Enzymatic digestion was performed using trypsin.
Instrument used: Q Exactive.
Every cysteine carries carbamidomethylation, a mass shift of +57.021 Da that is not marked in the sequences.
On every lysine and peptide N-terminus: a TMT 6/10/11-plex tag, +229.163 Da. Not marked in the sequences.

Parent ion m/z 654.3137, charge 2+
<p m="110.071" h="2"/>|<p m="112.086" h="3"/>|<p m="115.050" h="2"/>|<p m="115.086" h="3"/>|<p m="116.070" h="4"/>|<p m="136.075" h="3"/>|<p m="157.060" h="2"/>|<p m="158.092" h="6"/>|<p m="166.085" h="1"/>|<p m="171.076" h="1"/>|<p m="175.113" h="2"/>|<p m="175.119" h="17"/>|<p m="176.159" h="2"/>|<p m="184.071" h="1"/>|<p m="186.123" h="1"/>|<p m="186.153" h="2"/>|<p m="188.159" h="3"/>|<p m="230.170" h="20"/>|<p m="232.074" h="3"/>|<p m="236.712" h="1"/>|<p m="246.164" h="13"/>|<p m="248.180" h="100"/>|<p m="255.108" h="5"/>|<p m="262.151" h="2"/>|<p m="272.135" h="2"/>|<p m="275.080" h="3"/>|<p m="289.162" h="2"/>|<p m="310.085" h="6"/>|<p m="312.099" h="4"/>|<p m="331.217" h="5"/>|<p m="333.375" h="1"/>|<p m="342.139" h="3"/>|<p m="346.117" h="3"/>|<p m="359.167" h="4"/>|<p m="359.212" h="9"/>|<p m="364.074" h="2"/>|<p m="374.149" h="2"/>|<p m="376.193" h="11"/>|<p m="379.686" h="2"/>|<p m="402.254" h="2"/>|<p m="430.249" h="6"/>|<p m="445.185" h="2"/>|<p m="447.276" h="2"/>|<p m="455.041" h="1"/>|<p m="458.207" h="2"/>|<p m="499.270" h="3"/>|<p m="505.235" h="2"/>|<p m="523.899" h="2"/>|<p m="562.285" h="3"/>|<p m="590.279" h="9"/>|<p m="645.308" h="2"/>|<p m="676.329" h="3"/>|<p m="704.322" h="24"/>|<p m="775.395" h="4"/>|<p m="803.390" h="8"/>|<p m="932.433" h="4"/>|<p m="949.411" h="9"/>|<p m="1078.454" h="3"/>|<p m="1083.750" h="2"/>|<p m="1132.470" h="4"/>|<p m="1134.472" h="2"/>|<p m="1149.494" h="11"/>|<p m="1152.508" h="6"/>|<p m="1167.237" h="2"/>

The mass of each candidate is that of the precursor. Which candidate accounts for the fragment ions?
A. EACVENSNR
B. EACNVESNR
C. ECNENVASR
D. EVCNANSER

B, that is, EACNVESNR.

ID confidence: 0.99
Peak annotations:
y(1) +R	175.119
y(2) +N	289.162
y(3) +S	376.193
y(4) +E	505.235
y(8)	949.411
b(1) +E	359.212
b(2) +A	430.249
b(3) +C	590.279
b(4) +N	704.322
b(5) +V	803.390
b(6) +E	932.433
y(1)-NH3	158.092
y(2)-NH3	272.135
y(3)-NH3	359.167
a(1)	331.217
a(2)	402.254
a(3)	562.285
a(4)	676.329
a(5)	775.395
precursor-H2O(2+)	645.308
int. ACN	346.117
int. CNV	374.149
int. ACNV	445.185
immonium R-NH3	112.086
whole tag	230.170